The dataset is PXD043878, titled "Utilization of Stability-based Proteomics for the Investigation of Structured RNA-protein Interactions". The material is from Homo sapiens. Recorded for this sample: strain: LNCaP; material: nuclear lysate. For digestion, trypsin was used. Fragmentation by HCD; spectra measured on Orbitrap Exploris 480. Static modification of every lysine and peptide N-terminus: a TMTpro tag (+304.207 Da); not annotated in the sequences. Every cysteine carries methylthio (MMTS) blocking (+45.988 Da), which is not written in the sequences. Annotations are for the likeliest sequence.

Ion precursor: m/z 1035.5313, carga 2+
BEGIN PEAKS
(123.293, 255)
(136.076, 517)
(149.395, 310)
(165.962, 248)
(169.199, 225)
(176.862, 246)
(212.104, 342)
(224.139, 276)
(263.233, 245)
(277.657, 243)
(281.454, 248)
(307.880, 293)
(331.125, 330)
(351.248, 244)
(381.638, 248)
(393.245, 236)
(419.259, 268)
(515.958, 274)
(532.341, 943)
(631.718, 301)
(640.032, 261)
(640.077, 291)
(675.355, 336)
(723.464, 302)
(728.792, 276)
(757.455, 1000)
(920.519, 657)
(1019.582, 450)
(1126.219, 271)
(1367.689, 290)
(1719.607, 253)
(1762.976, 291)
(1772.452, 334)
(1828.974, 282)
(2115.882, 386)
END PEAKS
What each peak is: 419.259 b1+ +N, 532.341 b2+ +L, 757.455 b4+ +PQ, 920.519 b5+ +Y, 1019.582 b6+ +V, 331.125 internal-SNE, 136.076 imm Y
Proposed sequence: NLPQYVSNELLEEAF
How sure: fair, 80%
Not ruled out: other (speculative, 20%)